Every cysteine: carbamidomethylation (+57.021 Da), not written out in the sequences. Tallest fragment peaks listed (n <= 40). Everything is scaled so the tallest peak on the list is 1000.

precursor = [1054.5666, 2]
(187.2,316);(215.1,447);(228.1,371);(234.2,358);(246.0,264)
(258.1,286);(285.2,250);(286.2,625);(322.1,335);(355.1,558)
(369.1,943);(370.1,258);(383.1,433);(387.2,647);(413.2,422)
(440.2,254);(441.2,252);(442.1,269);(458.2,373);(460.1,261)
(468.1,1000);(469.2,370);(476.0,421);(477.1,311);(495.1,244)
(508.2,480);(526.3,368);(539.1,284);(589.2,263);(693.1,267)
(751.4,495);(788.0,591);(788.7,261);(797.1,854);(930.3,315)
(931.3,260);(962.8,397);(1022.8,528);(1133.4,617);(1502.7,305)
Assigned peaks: 228.1 (b3-H2O), 246.0 (b3), 442.1 (b5-H2O), 460.1 (b5), 508.2 (y4), 589.2 (b6-H2O), 751.4 (y14++), 1133.4 (y10)
Suggested sequence: SSAITM[Oxidation]PISAPVSTLKPTYK [probable, 90%]
PTMs: oxidation on M6
Formula: C94H158N22O30S
Calculated monoisotopic mass: 2107.1235 Da
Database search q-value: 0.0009
Protein match: Uncharacterized protein, isoform B (Dmel\CG10600, B7YZX6)
Position in protein: 1312-1331
Taxon: Drosophila melanogaster
Precursor neutral mass: 2107.119 Da
Residues the ladder does not order: S1-A3, I4-T5, P7-A10, P11-K16, P17-K20

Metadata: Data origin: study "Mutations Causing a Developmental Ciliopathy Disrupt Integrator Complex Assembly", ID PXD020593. Species in the dataset: Drosophila melanogaster and Homo sapiens. The study identifies INTS13 germline variants in families with an oral-facial-digital ciliopathy and tests how they affect Integrator complex assembly. These runs are affinity pull-downs from nuclear extracts of S2 cells expressing tagged wild-type INTS13, the two patient-derived INTS13 variants, or INTS15, compared with control pull-downs, to identify co-purifying Integrator subunits. The sample: strain: S2. The digest was prepared with trypsin. Instrument for these spectra: Orbitrap Fusion. Fragment tolerance: 0.5 m/z.